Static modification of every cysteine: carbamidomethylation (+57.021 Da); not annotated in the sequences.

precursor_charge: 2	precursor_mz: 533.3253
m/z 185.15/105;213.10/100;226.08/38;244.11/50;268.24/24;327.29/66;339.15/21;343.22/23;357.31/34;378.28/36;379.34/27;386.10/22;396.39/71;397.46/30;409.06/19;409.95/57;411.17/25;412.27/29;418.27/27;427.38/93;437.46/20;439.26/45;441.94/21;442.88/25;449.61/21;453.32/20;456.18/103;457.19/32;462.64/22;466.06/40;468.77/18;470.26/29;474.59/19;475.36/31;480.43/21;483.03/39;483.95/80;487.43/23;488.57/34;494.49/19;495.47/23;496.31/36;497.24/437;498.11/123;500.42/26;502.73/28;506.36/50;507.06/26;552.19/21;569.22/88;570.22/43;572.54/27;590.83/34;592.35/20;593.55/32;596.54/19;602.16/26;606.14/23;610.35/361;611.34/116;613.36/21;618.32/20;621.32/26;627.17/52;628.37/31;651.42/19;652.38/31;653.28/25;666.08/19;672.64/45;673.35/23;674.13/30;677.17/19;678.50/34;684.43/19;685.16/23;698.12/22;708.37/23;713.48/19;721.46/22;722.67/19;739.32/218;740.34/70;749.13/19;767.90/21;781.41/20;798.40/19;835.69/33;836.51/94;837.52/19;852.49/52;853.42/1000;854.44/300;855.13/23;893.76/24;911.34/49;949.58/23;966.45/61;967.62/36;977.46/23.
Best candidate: VLNELTQLK(+8.01) (prob. 99%)
PTMs: a heavy SILAC label on K9 | Chemical formula: C41[13C]6H84N10[15N]2O15 | Theoretical neutral mass: 1064.6321 Da | Precursor error: +3.7 ppm | Intensity explained: 59% | Bond coverage: 6 of 8 | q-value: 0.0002 | Source protein: Ankycorbin (RAI14, Q9P0K7) | Location: 709-717 | Measured neutral mass: 1064.636 Da | Stretches of unproven order: T6-Q7, L8-K9
Identified fragments:
a2: 185.15
b2: 213.10
y2: 268.24
y7^2: 427.38
b4: 456.18
b4 iso1: 457.19
y4: 497.24
y4 iso1: 498.11
b5-NH3: 552.19
b5: 569.22
b5 iso1: 570.22
y5: 610.35
y5 iso1: 611.34
b6-H2O: 652.38
y6-H2O: 721.46
y6: 739.32
y6 iso1: 740.34
b7: 798.40
y7: 853.42
y7 iso1: 854.44
y8: 966.45
y8 iso1: 967.62

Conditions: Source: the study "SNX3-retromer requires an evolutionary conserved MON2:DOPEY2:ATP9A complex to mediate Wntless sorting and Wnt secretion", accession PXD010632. Derived from Homo sapiens. Sample details: strain: RPE-1; material: cell lysate; extract: GFP nanotrap immunoprecipitation; silac channels: GFP (light), GFP-SNX3 (medium), GFP-SNX12 (heavy). The protease here was trypsin. The measurements used LTQ Orbitrap Velos as the mass spectrometer and CID for fragmentation. Fragment m/z values are accurate only to about 0.5.